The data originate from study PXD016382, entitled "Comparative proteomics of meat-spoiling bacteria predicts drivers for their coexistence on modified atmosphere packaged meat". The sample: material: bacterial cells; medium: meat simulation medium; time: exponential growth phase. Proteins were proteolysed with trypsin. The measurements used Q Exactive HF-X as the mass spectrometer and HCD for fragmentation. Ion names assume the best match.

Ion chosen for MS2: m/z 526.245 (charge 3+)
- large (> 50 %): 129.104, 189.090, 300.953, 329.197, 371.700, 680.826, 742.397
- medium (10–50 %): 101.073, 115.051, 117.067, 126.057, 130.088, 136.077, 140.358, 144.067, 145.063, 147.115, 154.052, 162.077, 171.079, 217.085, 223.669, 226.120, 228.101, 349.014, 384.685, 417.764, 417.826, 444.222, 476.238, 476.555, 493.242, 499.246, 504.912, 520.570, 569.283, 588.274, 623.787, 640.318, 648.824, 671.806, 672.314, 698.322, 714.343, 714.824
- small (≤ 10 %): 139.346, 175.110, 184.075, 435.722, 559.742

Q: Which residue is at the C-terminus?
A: The residue is lysine (K).

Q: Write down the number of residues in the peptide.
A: 12 residues.

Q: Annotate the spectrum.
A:
* 101.073 = imm(Q)
* 129.104 = y1-H2O
* 130.088 = y1-NH3
* 136.077 = imm(Y)
* 147.115 = y1
* 189.090 = a2
* 217.085 = b2
* 504.912 = prec-CH4SO^3
* 520.570 = prec-NH3^3
* 559.742 = y8^2
* 569.283 = y4
* 588.274 = b5
* 623.787 = y9^2
* 648.824 = y10-CH4SO^2
* 671.806 = y10-H2O^2
* 672.314 = y10-NH3^2
* 680.826 = y10^2
* 698.322 = y5

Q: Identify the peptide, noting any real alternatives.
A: SENKEYQEM[Oxidation]M[Oxidation]KK
Estimated confidence: confident
Other candidates: none in contention